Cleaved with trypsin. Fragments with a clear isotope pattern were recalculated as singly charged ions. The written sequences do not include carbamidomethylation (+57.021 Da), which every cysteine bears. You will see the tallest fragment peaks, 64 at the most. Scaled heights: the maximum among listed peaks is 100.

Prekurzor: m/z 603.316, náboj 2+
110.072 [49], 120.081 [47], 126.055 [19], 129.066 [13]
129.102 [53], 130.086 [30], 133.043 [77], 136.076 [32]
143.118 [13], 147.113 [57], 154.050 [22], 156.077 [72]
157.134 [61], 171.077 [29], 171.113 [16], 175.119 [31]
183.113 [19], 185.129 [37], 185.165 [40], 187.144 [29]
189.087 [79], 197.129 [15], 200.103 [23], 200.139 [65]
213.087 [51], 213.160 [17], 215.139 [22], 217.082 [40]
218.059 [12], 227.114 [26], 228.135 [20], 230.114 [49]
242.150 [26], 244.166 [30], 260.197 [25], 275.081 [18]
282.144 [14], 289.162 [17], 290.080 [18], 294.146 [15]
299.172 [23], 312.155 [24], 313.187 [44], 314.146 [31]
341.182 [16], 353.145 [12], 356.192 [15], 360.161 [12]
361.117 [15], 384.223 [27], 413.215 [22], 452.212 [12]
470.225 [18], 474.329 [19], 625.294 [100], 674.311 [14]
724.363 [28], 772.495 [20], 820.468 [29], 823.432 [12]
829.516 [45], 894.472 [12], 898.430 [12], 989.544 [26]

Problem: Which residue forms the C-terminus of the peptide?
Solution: It is lysine (K).

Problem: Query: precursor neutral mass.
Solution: 1204.617 Da, from (m/z − 1.00728) × 2.

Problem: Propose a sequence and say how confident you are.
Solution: SECGGIQTLLK - 99%

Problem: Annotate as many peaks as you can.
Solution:
a2+ 189.087
immonium C(cam) 133.043
y1+ 147.113
y1-H2O+ 129.102
y8+ 829.516
b2+ 217.082
y1-NH3+ 130.086
y9+ 989.544
y2+ 260.197
y7+ 772.495
y4+ 474.329